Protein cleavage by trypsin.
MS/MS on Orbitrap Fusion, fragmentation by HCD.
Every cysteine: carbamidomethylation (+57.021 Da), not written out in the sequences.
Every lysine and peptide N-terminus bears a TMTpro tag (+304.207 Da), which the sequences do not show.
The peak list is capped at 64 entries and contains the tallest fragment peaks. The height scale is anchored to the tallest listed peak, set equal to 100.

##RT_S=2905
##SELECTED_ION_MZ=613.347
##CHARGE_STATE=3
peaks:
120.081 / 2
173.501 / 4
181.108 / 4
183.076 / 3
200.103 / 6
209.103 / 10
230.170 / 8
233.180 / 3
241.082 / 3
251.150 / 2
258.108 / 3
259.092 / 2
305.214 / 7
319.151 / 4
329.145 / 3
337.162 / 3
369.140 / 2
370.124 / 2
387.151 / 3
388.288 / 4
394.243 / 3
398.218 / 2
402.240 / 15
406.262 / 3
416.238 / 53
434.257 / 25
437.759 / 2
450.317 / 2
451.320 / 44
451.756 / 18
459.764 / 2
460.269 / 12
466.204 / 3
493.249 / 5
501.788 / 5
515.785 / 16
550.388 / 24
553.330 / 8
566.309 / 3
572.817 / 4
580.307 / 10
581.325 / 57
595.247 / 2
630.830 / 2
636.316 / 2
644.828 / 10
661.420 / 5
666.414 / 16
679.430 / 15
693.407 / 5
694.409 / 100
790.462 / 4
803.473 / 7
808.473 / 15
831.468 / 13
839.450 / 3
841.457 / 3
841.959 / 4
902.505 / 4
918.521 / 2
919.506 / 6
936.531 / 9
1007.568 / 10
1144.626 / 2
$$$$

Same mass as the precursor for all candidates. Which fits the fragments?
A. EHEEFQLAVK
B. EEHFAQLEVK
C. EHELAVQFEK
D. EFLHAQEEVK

The answer is D. Count of matched b and y ions: 4 for A, 6 for B, 2 for C and 18 for D.

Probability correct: 99%
Peak identities:
120.081 → imm F
181.108 → internal HA-28
200.103 → internal AQ
209.103 → internal HA
241.082 → internal EE-18
251.150 → internal LH
258.108 → internal QE
259.092 → internal EE
305.214 → whole tag
329.145 → internal AQE
337.162 → internal HAQ
369.140 → internal QEE-18
387.151 → internal QEE
398.218 → internal FLH
406.262 → a1
416.238 → b4(2+)
434.257 → b1
451.320 → y1
451.756 → b5(2+)
459.764 → y5-18(2+)
466.204 → internal HAQE
515.785 → b6(2+)
550.388 → y2
553.330 → a2
572.817 → y7(2+)
580.307 → b7(2+)
581.325 → b2
636.316 → b8-17(2+)
644.828 → b8(2+)
661.420 → y3-18
666.414 → a3
679.430 → y3
694.409 → b3
790.462 → y4-18
803.473 → a4
808.473 → y4
831.468 → b4
902.505 → b5
918.521 → y5-18
919.506 → y5-17
936.531 → y5
1007.568 → y6
1144.626 → y7